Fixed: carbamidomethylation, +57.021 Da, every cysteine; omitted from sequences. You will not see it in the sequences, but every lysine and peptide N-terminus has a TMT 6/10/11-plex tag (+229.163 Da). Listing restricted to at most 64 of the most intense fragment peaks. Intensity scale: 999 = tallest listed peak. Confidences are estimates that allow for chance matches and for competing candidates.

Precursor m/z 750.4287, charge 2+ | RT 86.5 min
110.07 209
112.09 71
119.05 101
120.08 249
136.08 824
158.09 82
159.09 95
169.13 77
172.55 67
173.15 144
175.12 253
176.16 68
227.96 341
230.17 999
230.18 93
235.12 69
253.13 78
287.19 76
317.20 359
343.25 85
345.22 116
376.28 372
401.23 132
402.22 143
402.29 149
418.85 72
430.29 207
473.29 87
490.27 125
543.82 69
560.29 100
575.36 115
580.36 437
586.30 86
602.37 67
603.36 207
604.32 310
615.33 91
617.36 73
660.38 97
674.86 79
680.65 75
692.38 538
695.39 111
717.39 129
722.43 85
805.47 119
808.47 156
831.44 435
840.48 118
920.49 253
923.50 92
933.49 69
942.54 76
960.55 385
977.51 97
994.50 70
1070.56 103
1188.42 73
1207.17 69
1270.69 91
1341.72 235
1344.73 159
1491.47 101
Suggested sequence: SIFDIDGFK (prob. 0.99)
Mods: only the fixed ones | Chemical formula: C65[13C]8H112N12[15N]2O19 | Theoretical neutral mass: 1498.8437 Da | Precursor mass error: -0.6 ppm | Bonds covered: 8 of 8 | Organism: Drosophila melanogaster | Observed mass: 1498.843 Da | Residues the ladder does not order: none
Matched peaks:
110.07 209 unknown
112.09 71 unknown
119.05 101 unknown
120.08 249 immonium F
136.08 824 unknown
158.09 82 unknown
159.09 95 unknown
169.13 77 unknown
172.55 67 unknown
173.15 144 unknown
175.12 253 unknown
176.16 68 unknown
227.96 341 unknown
230.17 999 tag ion
230.18 93 unknown
235.12 69 unknown
253.13 78 unknown
287.19 76 unknown
317.20 359 b1
343.25 85 unknown
345.22 116 unknown
376.28 372 y1
401.23 132 unknown
402.22 143 unknown
402.29 149 a2
418.85 72 unknown
430.29 207 b2
473.29 87 unknown
490.27 125 unknown
543.82 69 unknown
560.29 100 unknown
575.36 115 unknown
580.36 437 y3
586.30 86 unknown
602.37 67 unknown
603.36 207 unknown
604.32 310 unknown
615.33 91 unknown
617.36 73 unknown
660.38 97 unknown
674.86 79 unknown
680.65 75 unknown
692.38 538 b4
695.39 111 y4
717.39 129 unknown
722.43 85 unknown
805.47 119 b5
808.47 156 y5
831.44 435 unknown
840.48 118 unknown
920.49 253 b6
923.50 92 y6
933.49 69 unknown
942.54 76 unknown
960.55 385 unknown
977.51 97 b7
994.50 70 unknown
1070.56 103 y7
1188.42 73 unknown
1207.17 69 unknown
1270.69 91 unknown
1341.72 235 unknown
1344.73 159 unknown
1491.47 101 unknown

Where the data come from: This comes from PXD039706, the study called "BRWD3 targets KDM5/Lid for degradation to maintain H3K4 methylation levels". This one is from Drosophila melanogaster. Recorded for this sample: material: embryos; time: 18-24 h after egg laying; extract: anti-HA immunoprecipitation; mixed conditions: BRWD3-HA IP and Oregon-R control IP, 3 replicates each. Protease: trypsin. Note that the data were acquired on Orbitrap Fusion with HCD fragmentation.